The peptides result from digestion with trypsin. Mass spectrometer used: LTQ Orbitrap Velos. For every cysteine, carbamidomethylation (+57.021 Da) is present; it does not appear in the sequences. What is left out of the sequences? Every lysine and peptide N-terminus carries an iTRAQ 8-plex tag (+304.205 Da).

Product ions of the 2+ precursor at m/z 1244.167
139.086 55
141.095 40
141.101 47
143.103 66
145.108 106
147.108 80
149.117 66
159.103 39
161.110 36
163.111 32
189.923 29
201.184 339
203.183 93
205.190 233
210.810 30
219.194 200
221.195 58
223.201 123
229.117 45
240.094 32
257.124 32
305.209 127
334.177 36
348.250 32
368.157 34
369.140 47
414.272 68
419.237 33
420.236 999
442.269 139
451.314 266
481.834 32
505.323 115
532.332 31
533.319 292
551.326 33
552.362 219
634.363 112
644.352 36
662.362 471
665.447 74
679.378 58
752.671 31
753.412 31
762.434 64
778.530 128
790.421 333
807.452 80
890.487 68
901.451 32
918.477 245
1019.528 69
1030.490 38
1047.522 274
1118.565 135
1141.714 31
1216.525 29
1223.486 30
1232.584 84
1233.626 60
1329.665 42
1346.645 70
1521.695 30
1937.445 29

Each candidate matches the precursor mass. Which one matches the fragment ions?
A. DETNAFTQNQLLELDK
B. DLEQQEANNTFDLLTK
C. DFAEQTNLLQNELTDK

(B)
Matching the b and y ions to the spectrum gives 2 for A, 13 for B and 2 for C.

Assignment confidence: 99%
Peak assignments: {"420.236": "b1", "662.362": "b3", "790.421": "b4", "533.319": "b2", "1047.522": "b6", "451.314": "y1", "918.477": "b5", "552.362": "y2", "1118.565": "b7", "778.530": "y4", "305.209": "intact tag", "505.323": "a2", "634.363": "a3", "1232.584": "b8", "665.447": "y3", "1346.645": "b9", "1019.528": "a6", "890.487": "a5", "229.117": "int. DL", "1030.490": "b6-NH3", "644.352": "b3-H2O", "901.451": "b5-NH3", "257.124": "int. QQ"}